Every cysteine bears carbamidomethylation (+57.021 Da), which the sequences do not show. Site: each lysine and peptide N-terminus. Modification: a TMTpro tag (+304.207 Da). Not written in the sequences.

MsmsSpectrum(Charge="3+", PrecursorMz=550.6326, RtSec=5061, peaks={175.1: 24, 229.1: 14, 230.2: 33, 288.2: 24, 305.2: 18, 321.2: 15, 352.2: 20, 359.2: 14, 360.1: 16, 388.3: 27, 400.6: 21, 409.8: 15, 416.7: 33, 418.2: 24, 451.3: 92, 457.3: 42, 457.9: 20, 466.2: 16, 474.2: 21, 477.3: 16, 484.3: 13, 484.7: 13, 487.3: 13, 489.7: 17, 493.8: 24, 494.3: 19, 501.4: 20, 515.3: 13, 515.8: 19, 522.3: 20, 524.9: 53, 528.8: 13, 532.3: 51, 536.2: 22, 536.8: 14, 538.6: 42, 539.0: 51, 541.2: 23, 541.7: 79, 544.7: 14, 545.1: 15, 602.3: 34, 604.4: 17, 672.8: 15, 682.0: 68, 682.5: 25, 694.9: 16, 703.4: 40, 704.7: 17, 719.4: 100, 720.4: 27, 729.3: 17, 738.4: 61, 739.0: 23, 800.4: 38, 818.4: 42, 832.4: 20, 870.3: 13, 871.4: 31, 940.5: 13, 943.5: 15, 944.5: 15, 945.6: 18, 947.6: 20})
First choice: LWDLDTDQAIR, probability 99%
Modifications: only the fixed ones
Elemental formula: C67[13C]7H117N17[15N]2O23
Calculated mass: 1648.8745 Da
Precursor error: +0.9 ppm
Matched intensity: 39%
Bond coverage: 10 of 10
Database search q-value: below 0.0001
Protein: High-affnity carbon uptake protein Hat/HatR (KY5_4304c, A0A291QCH2)
Taxon: Streptomyces formicae
Precursor neutral mass: 1648.876 Da
Residues whose order the peaks leave open: none
Ion assignments: 175.1 y1 +R, 288.2 y2 +I, 359.2 y3 +A, 487.3 y4 +Q, 602.3 y5 +D, 703.4 y6 +T, 352.2 y6++, 818.4 y7 +D, 409.8 y7++, 466.2 y8++ +L, 418.2 b1 +L, 604.4 b2 +W, 719.4 b3 +D, 832.4 b4 +L, 947.6 b5 +D, 474.2 b5++, 524.9 b6++ +T, 682.0 b9++ +DQA, 738.4 b10++ +I, 672.8 b9-H2O++, 544.7 p-H2O+++, 720.4 b3 M+1

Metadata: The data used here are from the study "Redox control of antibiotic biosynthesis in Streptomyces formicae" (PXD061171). Sampled organism(s): Streptomyces formicae. Proteolysis: trypsin. Mass spectrometer: Orbitrap Eclipse. Fragmentation method: CID. Fragments were measured at unit resolution, so match them within 0.5 m/z.